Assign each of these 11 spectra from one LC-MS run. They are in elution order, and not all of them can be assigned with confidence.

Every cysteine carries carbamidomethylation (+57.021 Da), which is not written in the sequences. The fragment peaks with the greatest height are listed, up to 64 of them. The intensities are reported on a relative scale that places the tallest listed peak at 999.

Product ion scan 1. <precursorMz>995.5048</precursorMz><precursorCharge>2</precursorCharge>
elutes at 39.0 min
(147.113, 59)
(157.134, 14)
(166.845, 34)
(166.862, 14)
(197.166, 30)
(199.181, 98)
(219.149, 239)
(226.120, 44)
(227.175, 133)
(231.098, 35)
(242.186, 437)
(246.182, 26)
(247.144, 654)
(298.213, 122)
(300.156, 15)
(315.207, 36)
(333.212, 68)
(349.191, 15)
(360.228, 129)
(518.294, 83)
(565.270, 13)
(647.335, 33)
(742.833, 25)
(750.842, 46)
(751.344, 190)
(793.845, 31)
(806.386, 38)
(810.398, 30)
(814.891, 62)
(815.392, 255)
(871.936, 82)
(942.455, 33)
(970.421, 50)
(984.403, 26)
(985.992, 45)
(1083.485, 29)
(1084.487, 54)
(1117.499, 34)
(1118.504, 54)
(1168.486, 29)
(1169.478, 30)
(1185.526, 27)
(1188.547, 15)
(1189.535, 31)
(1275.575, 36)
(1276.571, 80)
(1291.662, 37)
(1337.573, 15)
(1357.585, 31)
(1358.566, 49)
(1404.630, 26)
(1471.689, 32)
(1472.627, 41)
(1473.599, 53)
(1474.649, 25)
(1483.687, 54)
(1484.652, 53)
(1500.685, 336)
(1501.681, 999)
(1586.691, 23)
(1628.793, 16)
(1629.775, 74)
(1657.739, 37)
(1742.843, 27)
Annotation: y1 (147.113), a2 (219.149), internal IK (242.186), y2 (246.182), b2 (247.144), y3-H2O (315.207), y3 (333.212), b3 (360.228), y5 (518.294), y6 (647.335), y13-NH3++ (742.833), y13++ (751.344), y14-H2O++ (806.386), y7 (810.398), y14++ (815.392), y15++ (871.936), y8 (970.421), p-H2O++ (985.992), y9 (1117.499), y9 M+1 (1118.504), y10 (1188.547), y11 (1275.575), y11 M+1 (1276.571), y12 (1404.630), b12 (1471.689), y13-NH3 (1484.652), y13 (1501.681), y14 (1629.775), y15 (1742.843)
Top hit: FVIKPQ[Deamidated]SAFCYEGQSVK at M+1
Confidence: 0.75
Other candidates: FVIKPQSAFCYEGQSVK at M+2 [0.15]

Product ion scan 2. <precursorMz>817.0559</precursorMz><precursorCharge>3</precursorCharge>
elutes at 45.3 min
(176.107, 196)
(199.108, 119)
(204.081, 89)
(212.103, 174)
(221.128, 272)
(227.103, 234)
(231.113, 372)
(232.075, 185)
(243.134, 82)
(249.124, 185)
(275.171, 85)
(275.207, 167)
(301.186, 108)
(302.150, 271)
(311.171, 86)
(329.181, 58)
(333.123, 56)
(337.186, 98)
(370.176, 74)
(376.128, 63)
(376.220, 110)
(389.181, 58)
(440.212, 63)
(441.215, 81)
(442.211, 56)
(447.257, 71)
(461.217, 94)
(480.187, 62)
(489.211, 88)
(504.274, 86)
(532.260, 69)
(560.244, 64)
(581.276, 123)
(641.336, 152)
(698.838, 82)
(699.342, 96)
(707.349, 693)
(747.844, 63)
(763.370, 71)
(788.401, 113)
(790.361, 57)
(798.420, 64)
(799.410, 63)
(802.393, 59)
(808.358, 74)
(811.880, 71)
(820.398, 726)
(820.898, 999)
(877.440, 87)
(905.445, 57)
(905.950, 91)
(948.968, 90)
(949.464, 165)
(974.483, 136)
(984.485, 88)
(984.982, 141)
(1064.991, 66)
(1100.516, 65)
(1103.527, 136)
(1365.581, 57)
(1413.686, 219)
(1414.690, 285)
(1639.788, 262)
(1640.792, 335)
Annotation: internal PE-CO (199.108), internal AC-CO (204.081), internal PN (212.103), a2 (221.128), internal PE (227.103), b2-H2O (231.113), internal AC (232.075), b2 (249.124), y2 (275.207), b3-H2O (302.150), internal PNV (311.171), internal ASGI (329.181), internal TAC (333.123), internal CASG (376.128), internal EPNV (440.212), b4 (480.187), y4 (504.274), y5 (641.336), y11-NH3++ (698.838), y11-NH3++ M+1 (699.342), y11++ (707.349), y12-NH3++ (763.370), y6 (788.401), b8-H2O (790.361), b8 (808.358), y13-NH3++ (811.880), y13++ (820.398), y13++ M+1 (820.898), y15++ (905.445), y15++ M+1 (905.950), y16++ (948.968), y16++ M+1 (949.464), y7 (974.483), y17++ (984.485), y17++ M+1 (984.982), y8 (1103.527), y11 (1413.686), y11 M+1 (1414.690), y13 (1639.788), y13 M+1 (1640.792)
Top hit: FTACASGIPEPNVEWFHNDKK at M+2
Confidence: 0.99
PTMs: only the fixed ones
Theoretical neutral mass: 2446.1376 Da
Backbone bonds with an ion: 12 of 20

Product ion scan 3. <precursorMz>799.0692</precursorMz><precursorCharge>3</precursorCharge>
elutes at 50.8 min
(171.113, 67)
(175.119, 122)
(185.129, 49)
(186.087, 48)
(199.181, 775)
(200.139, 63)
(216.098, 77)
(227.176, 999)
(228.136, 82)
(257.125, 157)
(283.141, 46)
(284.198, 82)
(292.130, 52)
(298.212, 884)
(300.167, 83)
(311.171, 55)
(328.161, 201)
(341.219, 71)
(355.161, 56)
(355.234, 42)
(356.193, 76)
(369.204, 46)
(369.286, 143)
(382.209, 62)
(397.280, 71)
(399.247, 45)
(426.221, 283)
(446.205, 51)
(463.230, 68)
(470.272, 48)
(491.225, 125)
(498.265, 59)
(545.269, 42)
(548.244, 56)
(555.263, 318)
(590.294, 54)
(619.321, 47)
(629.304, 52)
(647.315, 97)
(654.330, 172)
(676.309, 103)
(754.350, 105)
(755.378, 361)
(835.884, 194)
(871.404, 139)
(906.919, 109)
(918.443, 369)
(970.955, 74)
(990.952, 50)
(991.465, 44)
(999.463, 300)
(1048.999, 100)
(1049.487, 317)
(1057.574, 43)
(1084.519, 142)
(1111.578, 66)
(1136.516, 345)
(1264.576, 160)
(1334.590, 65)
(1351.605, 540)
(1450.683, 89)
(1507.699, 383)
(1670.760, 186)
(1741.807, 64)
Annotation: internal AV (171.113), y1 (175.119), internal LA (185.129), internal GGA (186.087), a2 (199.181), internal SQ (216.098), b2 (227.176), internal AVG (228.136), internal GGAA (257.125), internal LAV (284.198), internal AYG (292.130), b3 (298.212), internal LAVG (341.219), y3 (369.204), a4 (369.286), b4 (397.280), y4 (426.221), y5 (555.263), y6 (654.330), y12++ (676.309), y14++ (754.350), y7 (755.378), y15++ (835.884), y16++ (871.404), y17++ (906.919), y8 (918.443), y19++ (970.955), y20-NH3++ (990.952), y20++ (999.463), y21++ (1048.999), y9 (1049.487), y22++ (1084.519), y10 (1136.516), y11 (1264.576), y12-NH3 (1334.590), y12 (1351.605), y13 (1450.683), y14 (1507.699), y15 (1670.760), y16 (1741.807)
Top hit: LLAVGGAAAYGVSQSMYTVEGGHR at M+1
Confidence: 0.99
PTMs: none
Theoretical neutral mass: 2393.1798 Da
Backbone bonds with an ion: 20 of 23

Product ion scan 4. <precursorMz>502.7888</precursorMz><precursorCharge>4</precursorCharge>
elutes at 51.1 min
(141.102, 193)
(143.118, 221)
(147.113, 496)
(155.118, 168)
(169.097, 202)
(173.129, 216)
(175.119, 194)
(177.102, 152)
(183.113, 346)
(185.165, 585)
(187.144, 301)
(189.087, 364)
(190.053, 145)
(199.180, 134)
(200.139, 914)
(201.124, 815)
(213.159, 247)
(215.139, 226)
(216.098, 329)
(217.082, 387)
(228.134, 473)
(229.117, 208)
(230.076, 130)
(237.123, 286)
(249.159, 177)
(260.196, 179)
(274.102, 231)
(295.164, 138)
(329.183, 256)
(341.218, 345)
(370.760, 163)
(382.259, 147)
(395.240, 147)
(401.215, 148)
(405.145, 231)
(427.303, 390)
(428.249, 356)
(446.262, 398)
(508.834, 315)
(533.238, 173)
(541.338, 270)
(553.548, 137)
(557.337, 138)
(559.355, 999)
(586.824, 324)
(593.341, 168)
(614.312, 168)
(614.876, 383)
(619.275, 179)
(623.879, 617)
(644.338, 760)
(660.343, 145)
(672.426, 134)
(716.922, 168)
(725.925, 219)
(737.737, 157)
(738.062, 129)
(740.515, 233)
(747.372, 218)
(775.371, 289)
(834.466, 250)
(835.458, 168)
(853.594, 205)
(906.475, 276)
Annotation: y1 (147.113), a2 (200.139), b2 (228.134), internal SEG (274.102), b3 (341.218), y6++ (370.760), y7++ (427.303), b4 (428.249), y8++ (508.834), y9++ (559.355), b6 (614.312), y10-H2O++ (614.876), y10++ (623.879), y12-H2O++ (716.922), y12++ (725.925), y6 (740.515), y7 (853.594)
Top hit: NLISEGFETYIVRPIKK at M+1
Confidence: 0.99
PTMs: none
Theoretical neutral mass: 2006.1201 Da
Backbone bonds with an ion: 11 of 16

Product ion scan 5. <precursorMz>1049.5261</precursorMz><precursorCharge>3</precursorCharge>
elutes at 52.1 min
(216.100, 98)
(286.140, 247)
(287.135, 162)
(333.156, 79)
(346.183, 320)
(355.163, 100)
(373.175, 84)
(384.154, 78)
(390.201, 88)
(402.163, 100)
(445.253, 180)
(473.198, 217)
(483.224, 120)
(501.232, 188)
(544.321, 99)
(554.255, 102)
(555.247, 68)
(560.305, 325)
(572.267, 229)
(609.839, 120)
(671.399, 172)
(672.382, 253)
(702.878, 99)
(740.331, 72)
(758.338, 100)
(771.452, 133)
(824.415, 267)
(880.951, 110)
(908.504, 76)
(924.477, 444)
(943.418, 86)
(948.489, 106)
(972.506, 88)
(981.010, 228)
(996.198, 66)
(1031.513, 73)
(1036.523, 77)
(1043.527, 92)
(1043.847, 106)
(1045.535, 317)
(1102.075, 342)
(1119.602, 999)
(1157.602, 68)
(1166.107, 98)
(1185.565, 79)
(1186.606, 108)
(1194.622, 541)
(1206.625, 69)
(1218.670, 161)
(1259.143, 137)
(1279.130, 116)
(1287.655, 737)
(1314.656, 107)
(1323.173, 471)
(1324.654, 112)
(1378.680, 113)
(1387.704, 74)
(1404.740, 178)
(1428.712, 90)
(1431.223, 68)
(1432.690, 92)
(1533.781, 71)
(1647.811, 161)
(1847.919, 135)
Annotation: internal SQ (216.100), b3 (286.140), internal ASQ (287.135), y4 (346.183), b4-H2O (355.163), b4 (373.175), internal DASQ (402.163), y5 (445.253), b5-H2O (483.224), b5 (501.232), y6 (544.321), b6-H2O (554.255), b6-NH3 (555.247), y11++ (560.305), b6 (572.267), y12++ (609.839), y7 (672.382), y14++ (702.878), b8-H2O (740.331), b8 (758.338), y8 (771.452), y16++ (824.415), y17++ (880.951), y9 (908.504), y18++ (924.477), b10 (943.418), y19-NH3++ (972.506), y19++ (981.010), y20-H2O++ (1036.523), p-NH3+++ (1043.527), y20++ (1045.535), y21++ (1102.075), y11 (1119.602), y22-NH3++ (1157.602), y22++ (1166.107), y23++ (1194.622), y12 (1218.670), y24++ (1259.143), y25-NH3++ (1279.130), y25++ (1287.655), y26-NH3++ (1314.656), y26++ (1323.173), y27-NH3++ (1378.680), y14-NH3 (1387.704), y14 (1404.740), y15 (1533.781), y16 (1647.811), y18 (1847.919)
Top hit: VDASQAGEGQLEISINEGEVPNHVQVVGGGR at M+1
Confidence: 0.99
PTMs: none
Theoretical neutral mass: 3144.5436 Da
Backbone bonds with an ion: 23 of 30

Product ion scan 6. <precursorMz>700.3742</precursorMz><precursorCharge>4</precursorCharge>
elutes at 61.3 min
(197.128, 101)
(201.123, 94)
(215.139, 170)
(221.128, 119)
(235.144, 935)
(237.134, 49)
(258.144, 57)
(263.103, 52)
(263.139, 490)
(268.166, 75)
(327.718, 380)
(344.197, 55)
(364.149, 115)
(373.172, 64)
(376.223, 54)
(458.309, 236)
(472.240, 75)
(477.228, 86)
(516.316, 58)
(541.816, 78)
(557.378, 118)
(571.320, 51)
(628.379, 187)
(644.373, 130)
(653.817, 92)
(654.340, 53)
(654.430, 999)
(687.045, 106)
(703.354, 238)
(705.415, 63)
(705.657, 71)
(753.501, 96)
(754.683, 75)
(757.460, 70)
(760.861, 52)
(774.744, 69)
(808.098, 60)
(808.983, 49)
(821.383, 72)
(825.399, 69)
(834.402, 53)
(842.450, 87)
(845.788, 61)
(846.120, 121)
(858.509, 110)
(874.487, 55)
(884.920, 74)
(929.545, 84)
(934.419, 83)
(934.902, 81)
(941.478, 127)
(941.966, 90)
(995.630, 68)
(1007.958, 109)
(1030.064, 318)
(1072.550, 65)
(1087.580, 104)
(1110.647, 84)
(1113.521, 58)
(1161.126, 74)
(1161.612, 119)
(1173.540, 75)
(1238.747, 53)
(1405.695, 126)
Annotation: internal VP (197.128), internal LT (215.139), a2 (235.144), internal FD (263.103), b2 (263.139), internal PVA (268.166), y6++ (327.718), internal TFD (364.149), internal KDE (373.172), b3 (376.223), y4 (458.309), y5 (557.378), y6 (654.430), y18+++ (687.045), y7 (753.501), y21+++ (808.098), y22+++ (845.788), y22+++ M+1 (846.120), y9 (995.630), y18++ (1030.064), y19++ (1087.580), y10 (1110.647), y20++ (1161.126), y11 (1238.747)
Top hit: YVLTFDPDDDKHIKDELVPVAVIR at M+1
Confidence: 0.99
PTMs: none
Theoretical neutral mass: 2796.4698 Da
Backbone bonds with an ion: 12 of 23

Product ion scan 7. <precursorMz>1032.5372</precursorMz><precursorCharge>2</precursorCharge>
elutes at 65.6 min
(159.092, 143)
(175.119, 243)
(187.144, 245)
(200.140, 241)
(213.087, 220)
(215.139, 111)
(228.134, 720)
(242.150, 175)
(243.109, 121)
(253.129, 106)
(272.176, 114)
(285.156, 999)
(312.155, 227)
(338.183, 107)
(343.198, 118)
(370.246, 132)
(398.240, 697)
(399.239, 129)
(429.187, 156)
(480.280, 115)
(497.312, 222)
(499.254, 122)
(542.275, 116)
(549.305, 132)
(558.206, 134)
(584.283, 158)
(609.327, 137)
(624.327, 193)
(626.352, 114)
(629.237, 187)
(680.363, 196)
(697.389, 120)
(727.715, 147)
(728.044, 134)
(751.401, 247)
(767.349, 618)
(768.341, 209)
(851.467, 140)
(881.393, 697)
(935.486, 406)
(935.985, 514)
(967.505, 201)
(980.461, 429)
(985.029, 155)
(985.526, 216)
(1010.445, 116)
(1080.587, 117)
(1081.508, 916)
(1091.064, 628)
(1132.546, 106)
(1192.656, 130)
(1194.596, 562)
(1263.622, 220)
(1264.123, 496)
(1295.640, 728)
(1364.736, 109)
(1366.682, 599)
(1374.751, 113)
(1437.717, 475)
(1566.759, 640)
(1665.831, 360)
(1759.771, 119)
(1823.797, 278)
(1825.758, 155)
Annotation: y1 (175.119), internal TL-CO (187.144), a2 (200.140), internal TL (215.139), b2 (228.134), b3 (285.156), y2 (338.183), a4 (370.246), b4 (398.240), b5-NH3 (480.280), b5 (497.312), b6-NH3 (609.327), b6 (626.352), b7-NH3 (680.363), b7 (697.389), b8-NH3 (751.401), y6 (767.349), b9-H2O (851.467), y7 (881.393), y8 (980.461), y9 (1081.508), y10 (1194.596), y11 (1295.640), y12 (1366.682), y13 (1437.717), y14 (1566.759), y15 (1665.831)
Top hit: NLGLVEAATLTVNPCTAYR at M+1
Confidence: 0.99
PTMs: only the fixed ones
Theoretical neutral mass: 2062.0517 Da
Backbone bonds with an ion: 14 of 18

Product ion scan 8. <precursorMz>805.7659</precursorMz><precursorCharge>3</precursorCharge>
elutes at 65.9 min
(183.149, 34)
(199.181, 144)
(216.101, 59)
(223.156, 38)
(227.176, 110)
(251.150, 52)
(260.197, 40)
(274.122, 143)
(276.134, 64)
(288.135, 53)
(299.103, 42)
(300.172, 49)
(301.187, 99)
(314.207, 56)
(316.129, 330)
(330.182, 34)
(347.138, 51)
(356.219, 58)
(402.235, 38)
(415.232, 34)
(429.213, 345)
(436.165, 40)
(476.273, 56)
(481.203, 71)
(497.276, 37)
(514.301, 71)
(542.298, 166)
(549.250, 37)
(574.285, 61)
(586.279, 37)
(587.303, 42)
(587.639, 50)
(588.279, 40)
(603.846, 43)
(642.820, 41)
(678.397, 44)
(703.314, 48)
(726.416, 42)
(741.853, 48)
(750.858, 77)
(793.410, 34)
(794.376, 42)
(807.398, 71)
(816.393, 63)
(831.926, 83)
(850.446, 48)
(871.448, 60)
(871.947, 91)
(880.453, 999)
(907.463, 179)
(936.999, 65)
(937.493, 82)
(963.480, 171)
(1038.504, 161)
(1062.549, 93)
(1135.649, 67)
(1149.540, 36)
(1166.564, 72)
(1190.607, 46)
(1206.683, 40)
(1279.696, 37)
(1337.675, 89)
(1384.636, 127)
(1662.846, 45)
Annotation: internal LI-CO (199.181), internal HL-CO (223.156), internal LI (227.176), internal HL (251.150), y2 (260.197), a2 (288.135), b2 (316.129), internal ELI (356.219), b3 (429.213), y4 (476.273), internal PPNGD (481.203), a4 (514.301), b4 (542.298), y6 (726.416), y16++ (831.926), y17-H2O++ (871.448), y17-NH3++ (871.947), y17++ (880.453), y18++ (936.999), y18++ M+1 (937.493), y10 (1135.649), y12 (1279.696), y16 (1662.846)
Top hit: WELILPPNGDGSPAIQHLSEIK at M+1
Confidence: 0.90
PTMs: none
Theoretical neutral mass: 2413.2642 Da
Backbone bonds with an ion: 10 of 21

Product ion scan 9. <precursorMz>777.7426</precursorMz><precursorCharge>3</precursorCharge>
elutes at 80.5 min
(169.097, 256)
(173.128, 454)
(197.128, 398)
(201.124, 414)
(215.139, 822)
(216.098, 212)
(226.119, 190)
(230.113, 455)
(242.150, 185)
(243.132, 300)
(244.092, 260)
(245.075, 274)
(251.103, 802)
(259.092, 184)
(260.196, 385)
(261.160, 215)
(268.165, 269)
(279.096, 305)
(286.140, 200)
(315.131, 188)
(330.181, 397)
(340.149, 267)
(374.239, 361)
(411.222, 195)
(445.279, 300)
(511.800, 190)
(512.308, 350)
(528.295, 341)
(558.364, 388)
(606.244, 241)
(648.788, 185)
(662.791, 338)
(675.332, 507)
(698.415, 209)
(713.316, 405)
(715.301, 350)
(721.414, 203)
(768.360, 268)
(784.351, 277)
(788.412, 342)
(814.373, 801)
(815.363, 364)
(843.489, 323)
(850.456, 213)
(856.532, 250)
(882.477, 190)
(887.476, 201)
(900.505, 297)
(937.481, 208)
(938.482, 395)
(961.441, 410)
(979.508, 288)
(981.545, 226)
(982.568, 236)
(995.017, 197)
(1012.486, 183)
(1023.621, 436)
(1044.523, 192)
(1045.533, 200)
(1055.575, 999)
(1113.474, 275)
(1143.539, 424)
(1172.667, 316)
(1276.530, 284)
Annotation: y2 (260.196), y3 (374.239), b6 (698.415), y6 (721.414), y7 (850.456), b8 (900.505), y8 (979.508), y18++ (1044.523)
Top hit: KLDLDLTTYSSLEESFLNKL at M+2
Confidence: 0.85
Other candidates: something unlisted [0.15]
PTMs: none
Theoretical neutral mass: 2328.2101 Da
Backbone bonds with an ion: 8 of 19

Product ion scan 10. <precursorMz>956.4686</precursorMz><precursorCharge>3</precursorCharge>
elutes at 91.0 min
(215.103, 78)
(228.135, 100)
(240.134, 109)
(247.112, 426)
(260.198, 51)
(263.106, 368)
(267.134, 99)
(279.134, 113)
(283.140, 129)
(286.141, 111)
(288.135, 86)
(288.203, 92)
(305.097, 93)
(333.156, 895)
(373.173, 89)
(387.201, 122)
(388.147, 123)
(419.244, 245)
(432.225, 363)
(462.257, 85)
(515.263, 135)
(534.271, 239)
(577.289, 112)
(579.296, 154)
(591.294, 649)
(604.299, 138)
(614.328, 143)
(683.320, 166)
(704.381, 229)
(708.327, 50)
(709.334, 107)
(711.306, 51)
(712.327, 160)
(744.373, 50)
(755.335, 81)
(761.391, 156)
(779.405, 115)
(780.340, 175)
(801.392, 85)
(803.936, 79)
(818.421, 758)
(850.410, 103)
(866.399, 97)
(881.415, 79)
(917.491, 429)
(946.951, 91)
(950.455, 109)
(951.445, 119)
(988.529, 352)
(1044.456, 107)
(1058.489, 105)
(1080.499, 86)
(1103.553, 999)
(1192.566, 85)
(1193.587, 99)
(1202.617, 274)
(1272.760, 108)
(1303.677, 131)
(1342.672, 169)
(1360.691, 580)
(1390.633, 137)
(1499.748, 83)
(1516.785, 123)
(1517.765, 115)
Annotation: y2 (288.203), b3 (333.156), b4 (432.225), b5 (579.296), b7 (779.405), b12 (1390.633)
Top hit: ANFVFSIYDFEGVGTVDAVNLGDM[Oxidation]LR at M+2
Confidence: 0.45
Other candidates: something unlisted [0.55]

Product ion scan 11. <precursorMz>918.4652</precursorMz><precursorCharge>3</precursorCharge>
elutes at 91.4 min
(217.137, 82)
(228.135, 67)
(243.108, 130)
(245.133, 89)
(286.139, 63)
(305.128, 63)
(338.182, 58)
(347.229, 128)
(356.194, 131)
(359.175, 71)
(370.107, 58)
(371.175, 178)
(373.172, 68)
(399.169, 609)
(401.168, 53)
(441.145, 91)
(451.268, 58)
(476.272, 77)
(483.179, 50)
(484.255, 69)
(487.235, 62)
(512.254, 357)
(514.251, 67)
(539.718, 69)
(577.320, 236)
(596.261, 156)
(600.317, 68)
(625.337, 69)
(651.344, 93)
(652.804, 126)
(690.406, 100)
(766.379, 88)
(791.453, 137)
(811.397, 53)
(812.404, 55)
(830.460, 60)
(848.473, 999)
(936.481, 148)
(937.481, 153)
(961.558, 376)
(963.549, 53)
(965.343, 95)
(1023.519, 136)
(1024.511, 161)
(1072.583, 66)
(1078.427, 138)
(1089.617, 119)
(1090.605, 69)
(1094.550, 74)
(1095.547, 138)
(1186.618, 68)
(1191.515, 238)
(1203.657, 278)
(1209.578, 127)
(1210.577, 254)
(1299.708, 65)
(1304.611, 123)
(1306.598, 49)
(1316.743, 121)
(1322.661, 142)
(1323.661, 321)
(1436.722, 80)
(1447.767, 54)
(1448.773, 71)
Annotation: internal LM-CO (217.137), internal LN (228.135), internal NQ (243.108), internal LM (245.133), b3 (286.139), y3 (347.229), internal LNQ (356.194), internal MLN (359.175), b4 (373.172), y4 (476.272), internal MLNQ (487.235), y5 (577.320), y6 (690.406), y7 (791.453), y8-H2O (830.460), y8 (848.473), y9 (961.558), b9 (965.343), y10-NH3 (1072.583), b10 (1078.427), y10 (1089.617), b11 (1191.515), y11 (1203.657), y12-NH3 (1299.708), y12 (1316.743)
Top hit: AVDSSACNCLLLMLNQIGTITESIK at M+2
Confidence: 0.99
PTMs: only the fixed ones
Theoretical neutral mass: 2750.3653 Da
Backbone bonds with an ion: 15 of 24

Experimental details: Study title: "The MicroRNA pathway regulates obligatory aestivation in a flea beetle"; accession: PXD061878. In terms of species, the sample is from Psylliodes chrysocephalus. Sample details: material: whole body, adult females (pool of 4). Proteolysis was carried out with trypsin. Spectra were acquired by HCD fragmentation; the instrument was Q Exactive.